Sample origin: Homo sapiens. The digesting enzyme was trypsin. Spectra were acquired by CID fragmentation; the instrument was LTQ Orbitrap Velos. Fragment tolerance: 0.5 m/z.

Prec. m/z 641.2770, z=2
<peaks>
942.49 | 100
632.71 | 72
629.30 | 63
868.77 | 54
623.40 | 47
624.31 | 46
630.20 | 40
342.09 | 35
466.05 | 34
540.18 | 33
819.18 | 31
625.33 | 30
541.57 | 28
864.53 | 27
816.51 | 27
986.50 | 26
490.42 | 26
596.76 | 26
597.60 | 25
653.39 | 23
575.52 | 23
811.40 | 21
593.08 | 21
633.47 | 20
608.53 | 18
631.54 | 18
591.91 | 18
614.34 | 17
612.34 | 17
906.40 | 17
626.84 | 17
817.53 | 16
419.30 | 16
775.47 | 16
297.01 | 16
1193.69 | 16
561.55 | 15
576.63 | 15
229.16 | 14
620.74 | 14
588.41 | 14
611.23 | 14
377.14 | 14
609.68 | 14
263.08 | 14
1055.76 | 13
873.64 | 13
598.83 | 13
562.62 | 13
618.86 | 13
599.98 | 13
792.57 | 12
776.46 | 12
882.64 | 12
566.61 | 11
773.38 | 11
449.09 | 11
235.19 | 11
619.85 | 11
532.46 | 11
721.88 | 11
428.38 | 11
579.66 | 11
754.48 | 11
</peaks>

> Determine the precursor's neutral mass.
1280.539 Da, i.e. (m/z − 1.00728) × 2.

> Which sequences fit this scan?
VYINYYDM(ox)NA
Probability: 0.99

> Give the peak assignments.
- 235.19: a2
- 263.08: b2
- 466.05: y4
- 490.42: b4
- 611.23: y5-H2O
- 629.30: y5
- 632.71: precursor-H2O++
- 653.39: b5
- 816.51: b6
- 817.53: b6 isotope
- 906.40: y7

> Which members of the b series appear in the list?
b2, b4, b5 and b6.